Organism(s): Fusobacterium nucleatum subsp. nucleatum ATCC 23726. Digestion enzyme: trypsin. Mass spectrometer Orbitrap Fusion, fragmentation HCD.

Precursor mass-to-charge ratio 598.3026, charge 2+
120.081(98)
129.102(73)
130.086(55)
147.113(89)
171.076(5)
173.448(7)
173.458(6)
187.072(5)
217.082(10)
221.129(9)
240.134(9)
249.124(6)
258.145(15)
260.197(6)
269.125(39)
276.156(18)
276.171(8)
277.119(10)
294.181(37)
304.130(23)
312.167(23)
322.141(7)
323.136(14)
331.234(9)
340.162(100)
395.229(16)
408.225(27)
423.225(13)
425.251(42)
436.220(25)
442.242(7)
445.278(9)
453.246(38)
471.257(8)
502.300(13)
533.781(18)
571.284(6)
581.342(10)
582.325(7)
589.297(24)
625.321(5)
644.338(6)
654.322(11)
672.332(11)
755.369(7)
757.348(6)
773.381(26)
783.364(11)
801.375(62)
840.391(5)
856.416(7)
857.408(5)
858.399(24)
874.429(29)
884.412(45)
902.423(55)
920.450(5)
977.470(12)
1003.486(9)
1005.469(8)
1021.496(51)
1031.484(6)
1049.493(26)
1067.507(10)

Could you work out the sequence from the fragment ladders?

The 2+ precursor at m/z 598.3026 corresponds to a neutral mass of 1194.591 Da.

From a start of water plus a proton (19.018), the y ions read from the C-terminal end:
y1 147.113: +128.095 = K
y2 294.181: +147.068 = F
y3 395.229: +101.048 = T
y5 625.321: +230.092 = possibly E + T, or M + V (order not shown)
Remainder from the last y ion to MH+: 570.28 = an unassigned stretch

b series (read from the N-terminus; start 1.007, a proton):
b? 187.072: +186.065 = possibly W, or A + D, or E + G (order not shown)
b? 442.242: +255.170 = possibly R + V (order not shown)
b? 571.284: +129.042 = E
b? 672.332: +101.048 = T
b? 801.375: +129.043 = E
b? 902.423: +101.048 = T
b? 1049.493: +147.070 = F
MH+ - H2O - last b ion: 128.09 = K

Result: [186.065][255.170]ETETFK, incomplete where a mass is shown.

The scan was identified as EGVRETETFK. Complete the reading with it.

EG accounts for the 186.065 gap (calc. 186.064).
VR accounts for the 255.170 gap (calc. 255.170).
The whole peptide comes to 1194.588 Da, against 1194.591 measured.

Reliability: high
Fragment matches:
120.081 imm. F
129.102 y1-18
130.086 y1-17
147.113 y1
187.072 b2
221.129 internal TF-28
249.124 internal TF
258.145 a3
276.171 y2-18
294.181 y2
395.229 y3
442.242 b4
533.781 y9^2+
571.284 b5
589.297 prec-18^2+
625.321 y5
644.338 a6
654.322 b6-18
672.332 b6
773.381 a7
783.364 b7-18
801.375 b7
874.429 a8
884.412 b8-18
902.423 b8
1021.496 a9
1031.484 b9-18
1049.493 b9